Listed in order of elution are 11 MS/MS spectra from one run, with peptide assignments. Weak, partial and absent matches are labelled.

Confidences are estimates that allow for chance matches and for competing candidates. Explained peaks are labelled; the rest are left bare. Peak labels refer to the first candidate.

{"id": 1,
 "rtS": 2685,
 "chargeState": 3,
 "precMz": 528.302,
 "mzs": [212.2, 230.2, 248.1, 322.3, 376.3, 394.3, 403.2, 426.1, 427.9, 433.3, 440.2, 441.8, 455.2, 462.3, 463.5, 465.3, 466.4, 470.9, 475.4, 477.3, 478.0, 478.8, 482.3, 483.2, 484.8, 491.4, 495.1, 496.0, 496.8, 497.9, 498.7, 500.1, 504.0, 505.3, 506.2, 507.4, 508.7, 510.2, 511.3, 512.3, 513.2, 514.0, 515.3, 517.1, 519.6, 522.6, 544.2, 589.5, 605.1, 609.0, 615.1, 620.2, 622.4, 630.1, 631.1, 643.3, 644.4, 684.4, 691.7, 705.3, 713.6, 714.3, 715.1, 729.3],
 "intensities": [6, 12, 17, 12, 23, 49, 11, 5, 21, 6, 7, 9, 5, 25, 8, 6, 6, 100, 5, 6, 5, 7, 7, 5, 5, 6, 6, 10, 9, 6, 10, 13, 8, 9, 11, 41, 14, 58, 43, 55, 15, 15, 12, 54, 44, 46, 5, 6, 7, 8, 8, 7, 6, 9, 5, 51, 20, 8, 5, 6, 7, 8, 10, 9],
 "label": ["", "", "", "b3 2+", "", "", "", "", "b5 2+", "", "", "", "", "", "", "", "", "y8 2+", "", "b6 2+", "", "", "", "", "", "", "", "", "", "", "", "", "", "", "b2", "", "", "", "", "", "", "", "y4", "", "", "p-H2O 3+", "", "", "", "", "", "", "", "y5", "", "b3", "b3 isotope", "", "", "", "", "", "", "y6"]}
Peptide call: (+229.16)-IYHPNVDK(+42.01)LGR
Match probability: 30%
Precursor neutral mass: 1581.884 Da

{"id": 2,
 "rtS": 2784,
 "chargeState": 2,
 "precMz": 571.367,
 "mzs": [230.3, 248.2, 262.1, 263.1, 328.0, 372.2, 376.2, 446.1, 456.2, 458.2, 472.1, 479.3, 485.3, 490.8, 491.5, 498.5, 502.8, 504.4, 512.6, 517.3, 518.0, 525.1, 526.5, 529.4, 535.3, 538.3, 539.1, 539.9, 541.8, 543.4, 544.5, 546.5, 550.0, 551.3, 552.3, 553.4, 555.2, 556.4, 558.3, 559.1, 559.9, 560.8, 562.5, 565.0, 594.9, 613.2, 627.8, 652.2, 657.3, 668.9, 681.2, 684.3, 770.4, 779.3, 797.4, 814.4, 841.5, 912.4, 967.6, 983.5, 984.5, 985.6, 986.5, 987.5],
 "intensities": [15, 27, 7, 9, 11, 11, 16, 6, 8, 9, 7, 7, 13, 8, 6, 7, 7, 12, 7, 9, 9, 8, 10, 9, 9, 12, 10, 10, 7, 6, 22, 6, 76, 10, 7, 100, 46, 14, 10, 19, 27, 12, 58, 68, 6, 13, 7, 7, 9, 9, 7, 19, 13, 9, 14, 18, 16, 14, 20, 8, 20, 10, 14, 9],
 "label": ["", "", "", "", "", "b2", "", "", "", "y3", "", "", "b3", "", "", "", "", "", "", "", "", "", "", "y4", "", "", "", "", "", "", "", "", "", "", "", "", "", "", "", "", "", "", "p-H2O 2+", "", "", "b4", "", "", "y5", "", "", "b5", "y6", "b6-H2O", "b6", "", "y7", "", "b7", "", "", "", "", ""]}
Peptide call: (+229.16)-AALQALK(+42.01)R
Match probability: 99%
Elemental formula: C48[13C]4H93N14[15N]O13; Explained intensity: 21%; Bond coverage: 7 of 7; Precursor neutral mass: 1140.719 Da; Residues whose order the peaks leave open: none

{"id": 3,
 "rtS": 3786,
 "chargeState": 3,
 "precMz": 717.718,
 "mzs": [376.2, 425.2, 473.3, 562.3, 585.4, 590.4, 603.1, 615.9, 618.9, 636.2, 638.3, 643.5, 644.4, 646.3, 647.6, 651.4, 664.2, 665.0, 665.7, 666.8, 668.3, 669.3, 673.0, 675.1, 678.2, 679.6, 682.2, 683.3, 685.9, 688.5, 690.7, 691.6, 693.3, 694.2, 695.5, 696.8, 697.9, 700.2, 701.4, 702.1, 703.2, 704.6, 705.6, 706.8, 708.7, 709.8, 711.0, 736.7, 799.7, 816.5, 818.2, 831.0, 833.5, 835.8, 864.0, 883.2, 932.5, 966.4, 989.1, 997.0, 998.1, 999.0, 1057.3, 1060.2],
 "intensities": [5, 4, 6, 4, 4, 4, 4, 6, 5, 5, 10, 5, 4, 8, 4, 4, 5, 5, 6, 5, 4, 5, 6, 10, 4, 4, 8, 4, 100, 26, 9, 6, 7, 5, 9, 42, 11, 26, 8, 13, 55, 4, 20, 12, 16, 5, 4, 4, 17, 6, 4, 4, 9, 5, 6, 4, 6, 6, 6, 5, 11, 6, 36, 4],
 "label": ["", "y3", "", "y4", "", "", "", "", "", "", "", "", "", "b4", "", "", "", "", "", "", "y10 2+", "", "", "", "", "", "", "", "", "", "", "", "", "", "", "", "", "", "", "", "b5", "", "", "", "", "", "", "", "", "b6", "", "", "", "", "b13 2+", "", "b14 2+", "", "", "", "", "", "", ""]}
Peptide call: (+229.16)-IFVGGIK(+42.01)EDTEEHHLR
Match probability: 50%
Not ruled out: (+229.16)-LFVGGIK(+42.01)EDTEEHHLR (50%)
Mass alone cannot separate the I and L versions.
Precursor neutral mass: 2150.132 Da

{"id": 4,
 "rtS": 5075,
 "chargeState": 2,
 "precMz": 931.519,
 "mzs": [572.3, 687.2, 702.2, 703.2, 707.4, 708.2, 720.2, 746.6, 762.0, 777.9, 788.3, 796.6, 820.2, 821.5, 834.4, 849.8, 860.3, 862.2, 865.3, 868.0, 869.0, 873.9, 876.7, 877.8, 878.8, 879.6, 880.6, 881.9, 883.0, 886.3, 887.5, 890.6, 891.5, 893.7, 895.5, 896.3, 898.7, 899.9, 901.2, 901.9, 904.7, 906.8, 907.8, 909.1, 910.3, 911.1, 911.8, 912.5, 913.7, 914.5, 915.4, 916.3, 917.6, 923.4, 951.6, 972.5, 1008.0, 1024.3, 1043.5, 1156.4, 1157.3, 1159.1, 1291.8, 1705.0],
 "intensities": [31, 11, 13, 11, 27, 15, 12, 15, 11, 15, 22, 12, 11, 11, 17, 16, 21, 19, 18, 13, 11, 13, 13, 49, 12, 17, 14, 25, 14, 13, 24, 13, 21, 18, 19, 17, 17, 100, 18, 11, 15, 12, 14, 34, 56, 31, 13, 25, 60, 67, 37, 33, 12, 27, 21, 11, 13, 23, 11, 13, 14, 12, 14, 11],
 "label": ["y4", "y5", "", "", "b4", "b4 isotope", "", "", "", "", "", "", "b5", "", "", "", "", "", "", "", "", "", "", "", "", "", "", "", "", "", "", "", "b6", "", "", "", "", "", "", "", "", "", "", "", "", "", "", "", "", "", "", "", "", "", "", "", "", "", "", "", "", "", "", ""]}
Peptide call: (+229.16)-YSQVLANGLDNK(+42.01)LR
Match probability: 30%
Not ruled out: (+229.16)-LDLHLGAHRQRC(+57.02)R picked at isotope +1 (10%)
Different peptides fit this precursor.
Precursor neutral mass: 1861.023 Da

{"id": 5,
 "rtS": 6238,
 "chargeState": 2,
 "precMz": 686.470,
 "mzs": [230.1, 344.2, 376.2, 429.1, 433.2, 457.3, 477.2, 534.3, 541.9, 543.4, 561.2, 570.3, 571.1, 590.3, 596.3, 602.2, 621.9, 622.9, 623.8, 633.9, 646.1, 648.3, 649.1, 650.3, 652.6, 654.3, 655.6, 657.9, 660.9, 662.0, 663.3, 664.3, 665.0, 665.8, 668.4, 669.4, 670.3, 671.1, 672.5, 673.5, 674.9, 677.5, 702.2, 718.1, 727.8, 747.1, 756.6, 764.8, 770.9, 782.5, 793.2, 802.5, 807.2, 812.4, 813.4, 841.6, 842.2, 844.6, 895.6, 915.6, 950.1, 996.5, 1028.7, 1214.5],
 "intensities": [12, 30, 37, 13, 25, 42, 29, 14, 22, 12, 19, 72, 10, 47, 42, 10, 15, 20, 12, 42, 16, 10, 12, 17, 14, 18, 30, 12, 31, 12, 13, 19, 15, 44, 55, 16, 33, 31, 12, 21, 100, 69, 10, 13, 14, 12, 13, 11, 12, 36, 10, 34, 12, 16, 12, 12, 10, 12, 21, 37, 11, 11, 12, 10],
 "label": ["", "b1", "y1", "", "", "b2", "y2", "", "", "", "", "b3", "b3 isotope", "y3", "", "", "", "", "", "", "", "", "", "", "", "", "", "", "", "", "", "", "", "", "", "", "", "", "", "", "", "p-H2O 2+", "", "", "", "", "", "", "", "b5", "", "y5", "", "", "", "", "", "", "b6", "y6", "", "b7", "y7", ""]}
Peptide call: (+229.16)-NILIVLTK(+229.16)
Match probability: 75%
Precursor neutral mass: 1370.925 Da

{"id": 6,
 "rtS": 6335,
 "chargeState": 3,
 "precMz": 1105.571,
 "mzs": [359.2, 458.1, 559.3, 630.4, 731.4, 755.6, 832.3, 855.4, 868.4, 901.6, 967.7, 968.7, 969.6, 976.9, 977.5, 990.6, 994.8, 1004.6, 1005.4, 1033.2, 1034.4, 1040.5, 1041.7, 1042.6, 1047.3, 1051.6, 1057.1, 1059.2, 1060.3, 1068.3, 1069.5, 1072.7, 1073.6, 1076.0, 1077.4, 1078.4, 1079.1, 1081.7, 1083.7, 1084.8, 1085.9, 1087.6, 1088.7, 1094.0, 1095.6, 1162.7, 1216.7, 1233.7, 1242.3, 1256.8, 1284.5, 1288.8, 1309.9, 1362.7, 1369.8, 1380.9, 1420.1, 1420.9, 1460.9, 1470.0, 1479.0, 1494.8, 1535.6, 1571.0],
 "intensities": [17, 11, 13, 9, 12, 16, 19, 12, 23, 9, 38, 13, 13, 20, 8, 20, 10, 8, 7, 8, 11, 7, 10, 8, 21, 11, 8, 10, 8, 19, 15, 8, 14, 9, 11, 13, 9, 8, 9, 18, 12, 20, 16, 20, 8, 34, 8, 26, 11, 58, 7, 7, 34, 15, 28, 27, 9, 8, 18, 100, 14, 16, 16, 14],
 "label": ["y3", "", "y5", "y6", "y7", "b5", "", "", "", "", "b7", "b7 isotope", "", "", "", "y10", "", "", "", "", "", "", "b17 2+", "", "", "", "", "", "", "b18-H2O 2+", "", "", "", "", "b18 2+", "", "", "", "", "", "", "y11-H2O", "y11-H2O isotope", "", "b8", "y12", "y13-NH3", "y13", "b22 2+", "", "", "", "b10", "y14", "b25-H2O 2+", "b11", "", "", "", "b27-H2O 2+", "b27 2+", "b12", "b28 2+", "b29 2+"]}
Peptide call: (+229.16)-NIGAK(+42.01)LVQDVANNTNEEAGDGTTTATVLAR
Match probability: 99%
Elemental formula: C135[13C]4H233N40[15N]O52; Explained intensity: 54%; Bond coverage: 17 of 29; Precursor neutral mass: 3313.691 Da; Residues whose order the peaks leave open: N1-K5, L6-V7, D9-V10, N13-E16, G19-D20, G21-T22, T26-V27

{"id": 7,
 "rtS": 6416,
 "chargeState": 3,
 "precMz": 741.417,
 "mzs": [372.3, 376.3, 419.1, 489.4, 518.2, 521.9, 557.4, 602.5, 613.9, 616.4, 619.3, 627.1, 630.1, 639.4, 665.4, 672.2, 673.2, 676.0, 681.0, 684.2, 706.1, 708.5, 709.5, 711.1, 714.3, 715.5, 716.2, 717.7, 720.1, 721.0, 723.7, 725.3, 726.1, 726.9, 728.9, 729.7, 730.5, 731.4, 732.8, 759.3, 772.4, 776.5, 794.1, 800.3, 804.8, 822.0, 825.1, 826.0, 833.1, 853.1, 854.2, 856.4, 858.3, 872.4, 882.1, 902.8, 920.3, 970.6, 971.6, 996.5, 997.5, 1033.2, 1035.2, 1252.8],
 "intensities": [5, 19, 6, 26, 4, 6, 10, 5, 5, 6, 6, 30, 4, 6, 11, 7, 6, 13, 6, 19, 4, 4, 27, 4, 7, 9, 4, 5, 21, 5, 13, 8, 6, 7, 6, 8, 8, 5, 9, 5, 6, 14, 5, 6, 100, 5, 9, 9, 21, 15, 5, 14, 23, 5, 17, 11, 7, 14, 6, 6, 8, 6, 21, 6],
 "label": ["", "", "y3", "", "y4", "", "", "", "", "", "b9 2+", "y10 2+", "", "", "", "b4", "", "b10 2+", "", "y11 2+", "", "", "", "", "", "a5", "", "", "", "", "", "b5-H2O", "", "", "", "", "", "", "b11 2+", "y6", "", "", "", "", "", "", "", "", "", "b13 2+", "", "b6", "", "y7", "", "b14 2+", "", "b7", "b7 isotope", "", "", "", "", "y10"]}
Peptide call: (+229.16)-EANQAINPK(+42.01)LLQLVEDR
Match probability: 99%
Elemental formula: C94[13C]4H165N26[15N]O31; Explained intensity: 26%; Bond coverage: 8 of 16; Precursor neutral mass: 2221.229 Da; Residues whose order the peaks leave open: E1-Q4, A5-I6, P8-K9, Q12-L13, E15-R17

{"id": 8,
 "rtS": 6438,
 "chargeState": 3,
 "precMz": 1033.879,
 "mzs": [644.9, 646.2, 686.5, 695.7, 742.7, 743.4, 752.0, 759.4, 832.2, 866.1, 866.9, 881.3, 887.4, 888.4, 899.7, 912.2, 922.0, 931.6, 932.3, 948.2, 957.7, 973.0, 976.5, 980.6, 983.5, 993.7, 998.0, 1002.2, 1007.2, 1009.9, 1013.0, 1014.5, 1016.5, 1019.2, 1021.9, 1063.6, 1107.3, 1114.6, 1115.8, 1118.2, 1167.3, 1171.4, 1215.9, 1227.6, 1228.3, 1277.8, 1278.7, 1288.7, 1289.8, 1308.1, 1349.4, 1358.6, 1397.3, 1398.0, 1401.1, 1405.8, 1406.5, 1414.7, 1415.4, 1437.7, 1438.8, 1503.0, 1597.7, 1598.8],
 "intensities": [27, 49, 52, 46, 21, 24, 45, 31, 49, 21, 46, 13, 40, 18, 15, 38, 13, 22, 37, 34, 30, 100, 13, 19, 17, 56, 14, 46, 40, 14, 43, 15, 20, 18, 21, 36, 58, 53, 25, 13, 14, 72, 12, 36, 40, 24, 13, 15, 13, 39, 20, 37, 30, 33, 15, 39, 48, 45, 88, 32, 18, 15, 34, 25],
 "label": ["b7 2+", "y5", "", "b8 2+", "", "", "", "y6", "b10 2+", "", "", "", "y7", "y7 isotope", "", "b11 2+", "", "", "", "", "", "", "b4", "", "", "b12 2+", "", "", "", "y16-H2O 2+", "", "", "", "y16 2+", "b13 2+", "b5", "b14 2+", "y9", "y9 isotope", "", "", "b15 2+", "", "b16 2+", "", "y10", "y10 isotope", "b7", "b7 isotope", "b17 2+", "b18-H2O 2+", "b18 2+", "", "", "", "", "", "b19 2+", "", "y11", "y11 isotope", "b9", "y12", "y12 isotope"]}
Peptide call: (+229.16)-K(+229.16)LEFSPQTLC(+57.02)C(+57.02)YGK(+42.01)QLC(+57.02)TIPR
Match probability: 99%
Elemental formula: C131[13C]8H225N33[15N]2O38S3; Explained intensity: 50%; Bond coverage: 15 of 20; Precursor neutral mass: 3098.615 Da; Residues whose order the peaks leave open: K1-F4, P6-Q7, P20-R21

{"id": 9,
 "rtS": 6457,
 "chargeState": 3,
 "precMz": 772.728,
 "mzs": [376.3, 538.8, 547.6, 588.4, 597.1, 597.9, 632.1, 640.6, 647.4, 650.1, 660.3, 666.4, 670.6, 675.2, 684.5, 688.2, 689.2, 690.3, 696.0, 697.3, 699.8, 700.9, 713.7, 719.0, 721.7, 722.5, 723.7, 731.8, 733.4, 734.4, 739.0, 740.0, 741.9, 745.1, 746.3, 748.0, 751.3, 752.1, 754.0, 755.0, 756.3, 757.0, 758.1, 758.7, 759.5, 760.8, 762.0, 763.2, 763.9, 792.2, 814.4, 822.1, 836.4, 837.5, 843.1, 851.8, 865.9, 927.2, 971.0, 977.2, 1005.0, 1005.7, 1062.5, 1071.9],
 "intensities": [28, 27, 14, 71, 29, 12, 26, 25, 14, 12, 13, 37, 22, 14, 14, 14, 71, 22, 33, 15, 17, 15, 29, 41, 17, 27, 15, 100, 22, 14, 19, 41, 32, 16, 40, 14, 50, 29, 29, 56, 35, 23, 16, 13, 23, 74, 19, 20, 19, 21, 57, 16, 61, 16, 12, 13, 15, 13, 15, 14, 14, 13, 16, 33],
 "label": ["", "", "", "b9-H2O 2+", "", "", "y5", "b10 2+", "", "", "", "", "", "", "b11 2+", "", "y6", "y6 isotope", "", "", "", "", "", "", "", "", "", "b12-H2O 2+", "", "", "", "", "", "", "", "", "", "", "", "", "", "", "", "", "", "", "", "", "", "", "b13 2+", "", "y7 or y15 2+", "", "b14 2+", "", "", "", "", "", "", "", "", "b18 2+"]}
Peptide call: (+229.16)-TVNTFSQSVSSLFGEDNVR
Match probability: 70%
Precursor neutral mass: 2315.162 Da

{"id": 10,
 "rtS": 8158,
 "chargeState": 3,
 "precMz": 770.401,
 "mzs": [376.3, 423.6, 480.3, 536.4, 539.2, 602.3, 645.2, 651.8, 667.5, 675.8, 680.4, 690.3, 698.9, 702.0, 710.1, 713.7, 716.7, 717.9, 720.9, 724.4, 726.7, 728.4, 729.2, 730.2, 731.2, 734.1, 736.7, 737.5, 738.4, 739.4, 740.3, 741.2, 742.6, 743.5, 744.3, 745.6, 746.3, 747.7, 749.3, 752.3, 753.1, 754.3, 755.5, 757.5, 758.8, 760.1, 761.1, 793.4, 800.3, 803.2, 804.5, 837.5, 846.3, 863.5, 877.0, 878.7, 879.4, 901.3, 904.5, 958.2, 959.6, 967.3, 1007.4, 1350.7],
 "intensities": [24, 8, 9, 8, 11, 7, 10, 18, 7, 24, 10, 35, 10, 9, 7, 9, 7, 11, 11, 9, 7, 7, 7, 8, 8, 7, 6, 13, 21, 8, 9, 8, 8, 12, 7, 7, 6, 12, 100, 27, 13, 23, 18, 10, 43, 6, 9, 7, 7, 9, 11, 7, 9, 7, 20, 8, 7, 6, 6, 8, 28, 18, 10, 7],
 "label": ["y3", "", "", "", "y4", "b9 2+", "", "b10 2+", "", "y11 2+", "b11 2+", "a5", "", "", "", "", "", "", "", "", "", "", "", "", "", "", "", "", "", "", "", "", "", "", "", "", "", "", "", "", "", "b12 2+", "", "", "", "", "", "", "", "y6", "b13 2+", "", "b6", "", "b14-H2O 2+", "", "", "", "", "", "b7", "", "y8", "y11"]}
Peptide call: (+229.16)-AFVGNQLPFVGFTYYSNR
Match probability: 90%
Elemental formula: C107[13C]4H158N25[15N]O28; Explained intensity: 30%; Bond coverage: 9 of 17; Precursor neutral mass: 2308.181 Da; Residues whose order the peaks leave open: A1-Q6, P8-F9, S16-R18

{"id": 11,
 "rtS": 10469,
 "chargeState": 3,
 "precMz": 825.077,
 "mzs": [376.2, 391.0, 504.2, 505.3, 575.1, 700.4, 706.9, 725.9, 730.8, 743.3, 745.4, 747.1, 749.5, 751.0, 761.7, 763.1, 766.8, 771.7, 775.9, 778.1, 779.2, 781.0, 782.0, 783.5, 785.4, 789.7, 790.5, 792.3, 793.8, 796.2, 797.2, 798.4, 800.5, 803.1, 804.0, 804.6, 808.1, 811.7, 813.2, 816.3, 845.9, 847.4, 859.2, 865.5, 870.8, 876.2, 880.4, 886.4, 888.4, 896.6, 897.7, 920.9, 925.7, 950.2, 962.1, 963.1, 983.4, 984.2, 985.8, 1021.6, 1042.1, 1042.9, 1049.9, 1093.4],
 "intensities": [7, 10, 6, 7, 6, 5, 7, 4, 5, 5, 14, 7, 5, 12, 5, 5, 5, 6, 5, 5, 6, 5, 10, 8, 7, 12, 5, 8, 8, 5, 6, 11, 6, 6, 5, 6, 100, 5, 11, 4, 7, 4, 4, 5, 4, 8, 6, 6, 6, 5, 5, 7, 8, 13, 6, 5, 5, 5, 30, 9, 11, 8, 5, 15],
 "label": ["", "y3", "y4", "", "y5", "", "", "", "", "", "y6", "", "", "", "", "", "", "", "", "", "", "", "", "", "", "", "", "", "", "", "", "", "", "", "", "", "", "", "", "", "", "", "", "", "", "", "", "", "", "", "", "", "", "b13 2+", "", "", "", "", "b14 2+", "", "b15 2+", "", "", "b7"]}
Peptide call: (+229.16)-TQQYDDLIDEFMK(+42.01)AITDR
Match probability: 90%
Elemental formula: C105[13C]4H170N25[15N]O37S; Explained intensity: 19%; Bond coverage: 5 of 17; Precursor neutral mass: 2472.209 Da; Residues whose order the peaks leave open: T1-L7, I8-M12, T16-R18

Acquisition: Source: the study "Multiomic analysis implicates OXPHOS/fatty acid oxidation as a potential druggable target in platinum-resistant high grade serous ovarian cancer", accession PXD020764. Taxon: Homo sapiens. The sample: material: cells; health: high grade serous ovarian cancer; extract: acetyl-lysine peptide enrichment (acetylome); multiplexed conditions: cell line pairs (platinum-sensitive and resistant), carboplatin 8 h, 24 h or vehicle, plus bridge channel. Proteins were subjected to digestion with trypsin. Instrument: Orbitrap Fusion; fragmentation: CID. Expect fragment mass errors of up to 0.5 m/z.